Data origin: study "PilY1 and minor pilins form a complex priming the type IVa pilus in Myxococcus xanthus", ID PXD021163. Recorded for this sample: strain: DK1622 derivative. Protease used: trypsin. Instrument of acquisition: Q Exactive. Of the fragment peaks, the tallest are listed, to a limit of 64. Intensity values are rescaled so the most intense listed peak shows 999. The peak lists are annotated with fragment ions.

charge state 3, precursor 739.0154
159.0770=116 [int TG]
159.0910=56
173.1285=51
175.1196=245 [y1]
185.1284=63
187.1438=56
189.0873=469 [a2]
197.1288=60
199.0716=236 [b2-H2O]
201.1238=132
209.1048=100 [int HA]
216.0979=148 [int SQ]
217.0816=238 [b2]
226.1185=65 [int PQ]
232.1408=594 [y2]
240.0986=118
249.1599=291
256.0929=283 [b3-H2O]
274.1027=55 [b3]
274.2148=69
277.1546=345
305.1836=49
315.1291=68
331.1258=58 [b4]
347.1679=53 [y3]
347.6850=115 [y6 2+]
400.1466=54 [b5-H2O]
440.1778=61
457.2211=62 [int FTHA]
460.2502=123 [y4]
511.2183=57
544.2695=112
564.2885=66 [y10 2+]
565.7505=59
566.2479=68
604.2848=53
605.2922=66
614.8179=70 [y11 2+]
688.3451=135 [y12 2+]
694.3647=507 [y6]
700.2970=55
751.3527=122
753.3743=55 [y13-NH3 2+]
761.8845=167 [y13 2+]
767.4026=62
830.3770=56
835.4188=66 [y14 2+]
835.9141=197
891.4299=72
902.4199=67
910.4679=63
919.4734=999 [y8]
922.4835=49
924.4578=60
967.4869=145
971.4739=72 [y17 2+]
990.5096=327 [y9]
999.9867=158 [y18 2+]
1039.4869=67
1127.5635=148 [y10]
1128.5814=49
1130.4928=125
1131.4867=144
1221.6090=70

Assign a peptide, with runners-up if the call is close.
DTGGSQFFFTHAPQPHLDGR
How sure: 0.99

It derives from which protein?
Peptidyl-prolyl cis-trans isomerase (MXAN_4676, Q1D3D1), residues 96 to 115.

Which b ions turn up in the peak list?
b2, b3 and b4.

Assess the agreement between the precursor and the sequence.
Taking 739.0154 as the calculated m/z, the error equals 0.0 ppm.